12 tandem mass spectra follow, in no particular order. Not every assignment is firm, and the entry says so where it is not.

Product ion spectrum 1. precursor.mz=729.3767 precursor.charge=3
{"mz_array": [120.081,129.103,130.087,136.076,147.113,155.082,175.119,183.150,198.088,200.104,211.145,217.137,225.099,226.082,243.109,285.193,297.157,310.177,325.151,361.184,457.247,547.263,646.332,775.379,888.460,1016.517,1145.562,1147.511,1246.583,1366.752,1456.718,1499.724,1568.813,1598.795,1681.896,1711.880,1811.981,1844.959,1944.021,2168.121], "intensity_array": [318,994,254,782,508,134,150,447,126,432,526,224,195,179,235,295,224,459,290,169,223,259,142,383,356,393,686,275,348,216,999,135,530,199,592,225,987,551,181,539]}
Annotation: 147.113 = y1+ | 310.177 = y2+ | 457.247 = y3+ | 1366.752 = y11+ | 1568.813 = y13+ | 1681.896 = y14+ | 1844.959 = y15+ | 1944.021 = y16+ | 243.109 = b2+ | 129.103 = y1-H2O+ | 130.087 = y1-NH3+ | 225.099 = b2-H2O+ | 226.082 = b2-NH3+ | 325.151 = b3-NH3+ | 1499.724 = b13-H2O+ | 1598.795 = b14-H2O+ | 1711.880 = b15-H2O+ | 120.081 = immonium F | 136.076 = immonium Y
Candidate peptides:
1. QNVYLSDLANRNEVLFYK: 90%
Calculated monoisotopic mass: 2185.1168 Da
Precursor mass error: -3.9 ppm
Species: Bacillus subtilis

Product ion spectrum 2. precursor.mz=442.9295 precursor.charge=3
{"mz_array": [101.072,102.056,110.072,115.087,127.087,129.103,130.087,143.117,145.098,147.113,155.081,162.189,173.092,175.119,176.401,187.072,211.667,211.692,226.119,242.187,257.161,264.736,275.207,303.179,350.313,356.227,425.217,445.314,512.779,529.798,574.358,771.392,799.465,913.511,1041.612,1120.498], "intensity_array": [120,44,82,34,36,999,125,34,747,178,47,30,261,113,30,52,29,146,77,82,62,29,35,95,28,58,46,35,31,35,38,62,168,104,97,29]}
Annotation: 147.113 = y1+ | 275.207 = y2+ | 445.314 = y4+ | 574.358 = y5+ | 799.465 = y7+ | 913.511 = y8+ | 1041.612 = y9+ | 173.092 = b2+ | 129.103 = y1-H2O+ | 130.087 = y1-NH3+ | 155.081 = b2-H2O+ | 145.098 = a2+ | 226.119 = int(PQ) | 242.187 = int(IK) | 356.227 = int(IKN) | 101.072 = immonium Q | 102.056 = immonium E
Candidate peptides:
1. TAIKNPQEAVKK: 99%
Calculated monoisotopic mass: 1325.7667 Da
Precursor mass error: -0.0 ppm
Species: Bacillus subtilis

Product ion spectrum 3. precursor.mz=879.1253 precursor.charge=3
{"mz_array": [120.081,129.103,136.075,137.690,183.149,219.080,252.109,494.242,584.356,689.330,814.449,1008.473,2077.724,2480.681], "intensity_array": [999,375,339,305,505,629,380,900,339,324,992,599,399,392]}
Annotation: 814.449 = y15++ | 252.109 = b2+ | 494.242 = b4+ | 1008.473 = b9+ | 129.103 = y1-H2O+ | 136.075 = immonium Y
Candidate peptides:
1. HNELPTTSQPPIGELVALYEELGK: 60%
2. other: 40%

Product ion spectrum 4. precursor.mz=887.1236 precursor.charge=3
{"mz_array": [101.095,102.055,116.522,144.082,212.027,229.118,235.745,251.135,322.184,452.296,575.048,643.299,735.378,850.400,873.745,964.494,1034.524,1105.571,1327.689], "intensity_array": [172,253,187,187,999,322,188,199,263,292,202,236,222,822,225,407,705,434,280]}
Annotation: 322.184 = y2+ | 735.378 = y6+ | 850.400 = y7+ | 1034.524 = y9+ | 1105.571 = y10+ | 452.296 = b4+ | 229.118 = int(LD) | 102.055 = immonium E
Candidate peptides:
1. VRPVPFC[+71.0371]VLDEVEAALDEANVFR: 90%
Species: Bacillus subtilis

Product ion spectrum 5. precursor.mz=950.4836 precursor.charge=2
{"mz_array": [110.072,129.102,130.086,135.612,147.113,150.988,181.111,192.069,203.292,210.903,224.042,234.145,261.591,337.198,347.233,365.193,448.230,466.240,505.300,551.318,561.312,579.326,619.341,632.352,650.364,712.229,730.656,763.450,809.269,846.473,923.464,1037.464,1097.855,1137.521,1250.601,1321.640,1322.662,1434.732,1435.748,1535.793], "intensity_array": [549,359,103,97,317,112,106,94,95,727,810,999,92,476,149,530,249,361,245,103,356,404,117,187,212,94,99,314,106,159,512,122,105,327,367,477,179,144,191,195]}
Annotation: 147.113 = y1+ | 234.145 = y2+ | 347.233 = y3+ | 505.300 = y5+ | 619.341 = y6+ | 1137.521 = y10+ | 1250.601 = y11+ | 1321.640 = y12+ | 1434.732 = y13+ | 1535.793 = y14+ | 365.193 = b4+ | 466.240 = b5+ | 579.326 = b6+ | 650.364 = b7+ | 763.450 = b8+ | 130.086 = y1-NH3+ | 448.230 = b5-H2O+ | 561.312 = b6-H2O+ | 632.352 = b7-H2O+ | 846.473 = b9-H2O+ | 129.102 = a2+ | 337.198 = a4+ | 110.072 = immonium H
Candidate peptides:
1. VGAHTIALTC[+71.0371]NENSAISK: 90%
Species: Bacillus subtilis

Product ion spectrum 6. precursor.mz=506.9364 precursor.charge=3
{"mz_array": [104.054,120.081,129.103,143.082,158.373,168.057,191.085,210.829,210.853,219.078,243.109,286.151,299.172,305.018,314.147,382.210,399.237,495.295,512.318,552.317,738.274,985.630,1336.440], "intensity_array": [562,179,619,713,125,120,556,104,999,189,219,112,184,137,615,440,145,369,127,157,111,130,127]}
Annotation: 382.210 = y6++ | 399.237 = b3+ | 512.318 = b4+ | 495.295 = b4-NH3+ | 104.054 = immonium M
Candidate peptides:
1. LREIDEM(+15.99)EKLAR: 90%
Calculated monoisotopic mass: 1517.7872 Da
Precursor mass error: +0.1 ppm
Species: Bacillus subtilis

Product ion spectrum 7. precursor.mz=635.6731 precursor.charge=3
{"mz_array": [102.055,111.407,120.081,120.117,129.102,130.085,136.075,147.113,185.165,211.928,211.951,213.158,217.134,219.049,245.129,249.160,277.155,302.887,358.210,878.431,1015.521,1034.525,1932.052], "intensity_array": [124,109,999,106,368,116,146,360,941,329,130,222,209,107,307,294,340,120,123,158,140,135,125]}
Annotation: 147.113 = y1+ | 878.431 = y8+ | 1034.525 = y10+ | 213.158 = b2+ | 129.102 = y1-H2O+ | 130.085 = y1-NH3+ | 185.165 = a2+ | 217.134 = int(PF-CO) | 245.129 = int(PF) | 358.210 = int(PFI) | 102.055 = immonium E | 120.081 = immonium F
Candidate peptides:
1. VIETPFIAGVAM(+15.99)DGIEVK: 60%
2. other: 40%

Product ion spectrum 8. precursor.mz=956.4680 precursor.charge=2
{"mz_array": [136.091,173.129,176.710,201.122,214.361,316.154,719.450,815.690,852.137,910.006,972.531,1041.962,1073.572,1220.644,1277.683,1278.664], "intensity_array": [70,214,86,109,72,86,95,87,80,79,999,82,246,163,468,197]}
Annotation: 972.531 = y10+ | 1073.572 = y11+ | 1220.644 = y12+ | 1277.683 = y13+ | 201.122 = b2+ | 316.154 = b3+ | 173.129 = a2+
Candidate peptides:
1. SIDTSMGFTPLAGVAMGTR: 90%
Calculated monoisotopic mass: 1910.9230 Da
Precursor mass error: -0.8 ppm
Species: Bacillus subtilis

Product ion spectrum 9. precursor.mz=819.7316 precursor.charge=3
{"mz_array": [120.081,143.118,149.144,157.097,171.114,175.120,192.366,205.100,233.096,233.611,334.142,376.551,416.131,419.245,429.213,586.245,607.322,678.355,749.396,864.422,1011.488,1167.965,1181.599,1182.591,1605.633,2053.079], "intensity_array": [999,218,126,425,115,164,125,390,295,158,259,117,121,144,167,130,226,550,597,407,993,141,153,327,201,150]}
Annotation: 175.120 = y1+ | 419.245 = y3+ | 607.322 = y5+ | 678.355 = y6+ | 749.396 = y7+ | 864.422 = y8+ | 1011.488 = y9+ | 1181.599 = y11+ | 233.096 = b2+ | 334.142 = b3+ | 429.213 = b4-H2O+ | 205.100 = a2+ | 143.118 = int(LG-CO) | 171.114 = int(LG) | 120.081 = immonium F
Candidate peptides:
1. TMTLMNELNDLGIFDAATSMLR: 90%
Calculated monoisotopic mass: 2456.1750 Da
Precursor mass error: -0.8 ppm
Species: Bacillus subtilis

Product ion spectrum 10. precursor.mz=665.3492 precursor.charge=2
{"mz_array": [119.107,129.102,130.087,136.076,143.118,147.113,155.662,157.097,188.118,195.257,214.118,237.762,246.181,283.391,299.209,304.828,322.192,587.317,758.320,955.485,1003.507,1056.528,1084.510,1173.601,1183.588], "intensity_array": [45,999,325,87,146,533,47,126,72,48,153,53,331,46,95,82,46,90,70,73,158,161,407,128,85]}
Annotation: 147.113 = y1+ | 246.181 = y2+ | 1003.507 = y8+ | 1173.601 = y10+ | 157.097 = b2+ | 214.118 = b3+ | 955.485 = b9+ | 1084.510 = b10+ | 1183.588 = b11+ | 130.087 = y1-NH3+ | 129.102 = a2+ | 1056.528 = a10+
Candidate peptides:
1. GVGLGDRWNEVK: 99%
Calculated monoisotopic mass: 1328.6837 Da
Precursor mass error: +0.1 ppm
Species: Bacillus subtilis

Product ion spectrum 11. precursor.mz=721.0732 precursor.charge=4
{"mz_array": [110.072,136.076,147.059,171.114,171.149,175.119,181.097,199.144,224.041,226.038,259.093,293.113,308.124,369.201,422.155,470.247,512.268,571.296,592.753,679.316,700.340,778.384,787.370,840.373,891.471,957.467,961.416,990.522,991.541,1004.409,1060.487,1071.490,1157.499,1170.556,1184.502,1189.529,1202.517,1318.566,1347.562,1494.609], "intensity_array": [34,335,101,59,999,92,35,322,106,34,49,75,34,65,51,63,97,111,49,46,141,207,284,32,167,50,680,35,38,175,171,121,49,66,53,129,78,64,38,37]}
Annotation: 175.119 = y1+ | 369.201 = y3+ | 470.247 = y4+ | 571.296 = y5+ | 700.340 = y6+ | 787.370 = y7+ | 961.416 = y8+ | 1060.487 = y9+ | 1189.529 = y10+ | 1318.566 = y11+ | 840.373 = y14++ | 199.144 = b2+ | 171.149 = a2+ | 259.093 = int(EE) | 293.113 = int(YE) | 308.124 = int(SGY) | 422.155 = int(YEE) | 110.072 = immonium H | 136.076 = immonium Y
Candidate peptides:
1. VVSGYTGGHTENPTYEEVC[+71.0371]SETTGHR: 90%
Species: Bacillus subtilis

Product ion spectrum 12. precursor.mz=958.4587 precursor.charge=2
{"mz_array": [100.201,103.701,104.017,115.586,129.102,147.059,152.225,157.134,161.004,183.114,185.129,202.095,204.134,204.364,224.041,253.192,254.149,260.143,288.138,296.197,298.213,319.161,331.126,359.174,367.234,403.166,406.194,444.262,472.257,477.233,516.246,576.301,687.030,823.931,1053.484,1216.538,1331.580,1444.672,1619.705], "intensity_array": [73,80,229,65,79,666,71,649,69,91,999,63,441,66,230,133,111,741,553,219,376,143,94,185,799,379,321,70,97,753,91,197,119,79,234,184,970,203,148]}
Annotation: 204.134 = y2+ | 319.161 = y3+ | 406.194 = y4+ | 477.233 = y5+ | 576.301 = y6+ | 1053.484 = y10+ | 1216.538 = y11+ | 1331.580 = y12+ | 1444.672 = y13+ | 185.129 = b2+ | 298.213 = b3+ | 472.257 = b4+ | 129.102 = y1-H2O+ | 157.134 = a2+ | 444.262 = a4+ | 260.143 = int(IC[+71.0371]-CO) | 288.138 = int(IC[+71.0371]) | 331.126 = int(TND) | 403.166 = int(C[+71.0371]ID) | 516.246 = int(IC[+71.0371]ID)
Candidate peptides:
1. ALIC[+71.0371]IDYTNDFVASDGK: 90%
Species: Bacillus subtilis

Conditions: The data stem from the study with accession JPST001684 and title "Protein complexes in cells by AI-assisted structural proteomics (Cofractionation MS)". Source organism: Bacillus subtilis subsp. subtilis str. 168. Digest: trypsin. MS/MS acquired on Q Exactive.